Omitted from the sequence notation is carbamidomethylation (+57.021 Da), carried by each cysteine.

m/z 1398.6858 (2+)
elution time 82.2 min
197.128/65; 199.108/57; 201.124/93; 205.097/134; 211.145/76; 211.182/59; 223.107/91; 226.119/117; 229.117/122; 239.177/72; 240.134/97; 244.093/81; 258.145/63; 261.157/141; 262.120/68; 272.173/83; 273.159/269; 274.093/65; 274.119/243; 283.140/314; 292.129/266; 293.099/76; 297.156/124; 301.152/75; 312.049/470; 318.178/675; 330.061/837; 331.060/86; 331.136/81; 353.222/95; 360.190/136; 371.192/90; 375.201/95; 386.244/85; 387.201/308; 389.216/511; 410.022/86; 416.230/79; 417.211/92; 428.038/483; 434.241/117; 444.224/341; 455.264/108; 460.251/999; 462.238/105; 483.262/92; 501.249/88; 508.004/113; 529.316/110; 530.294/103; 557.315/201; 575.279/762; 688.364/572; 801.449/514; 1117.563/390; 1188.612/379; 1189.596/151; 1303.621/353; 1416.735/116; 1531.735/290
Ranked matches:
1) GLFGSIFGGNDSIDLDAGCVLLDAAGNK 0.99
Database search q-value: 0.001 | Precursor neutral mass: 2795.357 Da | Residues whose order the peaks leave open: G1-F3, I6-I13, G18-V20, A25-G26, N27-K28
Fragment ions:
197.128/65 [?]; 199.108/57 [?]; 201.124/93 [int(SI)]; 205.097/134 [int(FG)]; 211.145/76 [?]; 211.182/59 [?]; 223.107/91 [?]; 226.119/117 [?]; 229.117/122 [int(ID)]; 239.177/72 [?]; 240.134/97 [int(GSI-H2O)]; 244.093/81 [int(DAG)]; 258.145/63 [int(GSI)]; 261.157/141 [y2]; 262.120/68 [int(FGG)]; 272.173/83 [?]; 273.159/269 [?]; 274.093/65 [?]; 274.119/243 [int(FGS-H2O)]; 283.140/314 [?]; 292.129/266 [int(FGS)]; 293.099/76 [?]; 297.156/124 [?]; 301.152/75 [y3-NH3]; 312.049/470 [?]; 318.178/675 [b3]; 330.061/837 [?]; 331.060/86 [?]; 331.136/81 [?]; 353.222/95 [?]; 360.190/136 [?]; 371.192/90 [int(LDAA)]; 375.201/95 [b4]; 386.244/85 [?]; 387.201/308 [?]; 389.216/511 [y4]; 410.022/86 [?]; 416.230/79 [?]; 417.211/92 [?]; 428.038/483 [?]; 434.241/117 [a5]; 444.224/341 [b5-H2O]; 455.264/108 [?]; 460.251/999 [y5]; 462.238/105 [b5]; 483.262/92 [?]; 501.249/88 [?]; 508.004/113 [?]; 529.316/110 [?]; 530.294/103 [?]; 557.315/201 [b6-H2O]; 575.279/762 [y6]; 688.364/572 [y7]; 801.449/514 [y8]; 1117.563/390 [y11]; 1188.612/379 [y12]; 1189.596/151 [?]; 1303.621/353 [y13]; 1416.735/116 [y14]; 1531.735/290 [y15]

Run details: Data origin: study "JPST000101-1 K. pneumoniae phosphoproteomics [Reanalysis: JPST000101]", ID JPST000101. The sample comes from Klebsiella pneumoniae. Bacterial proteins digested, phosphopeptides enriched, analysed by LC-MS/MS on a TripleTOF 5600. Enzymatic digestion was performed using trypsin. Instrument = TripleTOF 5600.